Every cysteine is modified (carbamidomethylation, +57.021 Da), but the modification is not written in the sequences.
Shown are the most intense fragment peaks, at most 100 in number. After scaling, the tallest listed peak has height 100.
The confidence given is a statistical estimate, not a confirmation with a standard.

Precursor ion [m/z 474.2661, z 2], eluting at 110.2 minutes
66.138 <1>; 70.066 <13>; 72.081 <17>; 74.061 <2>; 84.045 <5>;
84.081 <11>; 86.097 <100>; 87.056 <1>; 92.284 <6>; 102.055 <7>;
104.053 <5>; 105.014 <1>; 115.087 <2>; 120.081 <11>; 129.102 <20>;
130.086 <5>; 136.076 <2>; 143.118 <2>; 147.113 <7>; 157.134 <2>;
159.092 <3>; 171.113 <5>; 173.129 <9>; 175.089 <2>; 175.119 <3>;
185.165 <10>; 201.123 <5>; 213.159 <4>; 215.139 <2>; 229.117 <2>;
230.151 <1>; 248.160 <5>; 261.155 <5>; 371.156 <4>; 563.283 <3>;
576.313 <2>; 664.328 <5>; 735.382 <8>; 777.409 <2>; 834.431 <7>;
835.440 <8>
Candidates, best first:
  LGLTWETK, 0.90
Theoretical neutral mass: 946.5124 Da
Bond coverage: 6 of 7
Residues the ladder does not order: W5-E6
Assigned peaks:
y1 147.113
y2 248.160
y4 563.283
y5 664.328
y6 777.409
y7 834.431
b2 171.113
y1-18 129.102
y1-17 130.086
y2-18 230.151
a2 143.118
int. LT 215.139
imm. T 74.061
imm. E-18 84.045
imm. K-17 84.081
imm. L/I 86.097
imm. E 102.055
imm. W 159.092
y7 isotope 835.440

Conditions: Proteolytic enzyme: trypsin. Acquired on Q Exactive.